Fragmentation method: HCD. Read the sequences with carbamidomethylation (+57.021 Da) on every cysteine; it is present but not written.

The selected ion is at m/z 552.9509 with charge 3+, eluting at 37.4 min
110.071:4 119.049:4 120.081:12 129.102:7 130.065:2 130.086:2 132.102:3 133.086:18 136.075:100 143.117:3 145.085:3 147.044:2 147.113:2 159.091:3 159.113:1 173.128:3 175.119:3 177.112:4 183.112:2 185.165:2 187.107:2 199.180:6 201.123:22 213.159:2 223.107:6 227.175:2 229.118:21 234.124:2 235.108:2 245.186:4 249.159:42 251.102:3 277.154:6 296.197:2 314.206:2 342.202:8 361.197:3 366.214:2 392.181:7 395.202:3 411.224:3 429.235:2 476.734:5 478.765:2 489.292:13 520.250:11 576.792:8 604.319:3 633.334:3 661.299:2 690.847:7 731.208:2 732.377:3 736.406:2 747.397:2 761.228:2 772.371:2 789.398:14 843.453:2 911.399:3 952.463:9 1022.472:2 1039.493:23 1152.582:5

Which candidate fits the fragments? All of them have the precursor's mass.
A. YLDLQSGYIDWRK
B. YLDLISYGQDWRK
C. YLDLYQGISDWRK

Candidate B. Matching the b and y ions to the spectrum gives 10 for A, 17 for B and 10 for C.

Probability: 99%
Explained peaks:
m/z 129.102: y1-H2O
m/z 130.086: y1-NH3
m/z 136.075: imm(Y)
m/z 147.113: y1
m/z 159.091: imm(W)
m/z 173.128: IS-CO internal
m/z 183.112: IS-H2O internal
m/z 199.180: LI-CO internal
m/z 201.123: IS internal
m/z 223.107: SY-CO internal
m/z 227.175: LI internal
m/z 229.118: LD internal
m/z 249.159: a2
m/z 251.102: SY internal
m/z 277.154: b2
m/z 296.197: LIS-H2O internal
m/z 314.206: LIS internal
m/z 342.202: LDL internal
m/z 392.181: b3
m/z 395.202: y6++
m/z 429.235: DLIS internal
m/z 476.734: y7++
m/z 489.292: y3
m/z 520.250: y8++
m/z 576.792: y9++
m/z 604.319: y4
m/z 633.334: y10++
m/z 690.847: y11++
m/z 732.377: y5
m/z 747.397: y12++
m/z 772.371: y6-NH3
m/z 789.398: y6
m/z 952.463: y7
m/z 1022.472: y8-NH3
m/z 1039.493: y8
m/z 1152.582: y9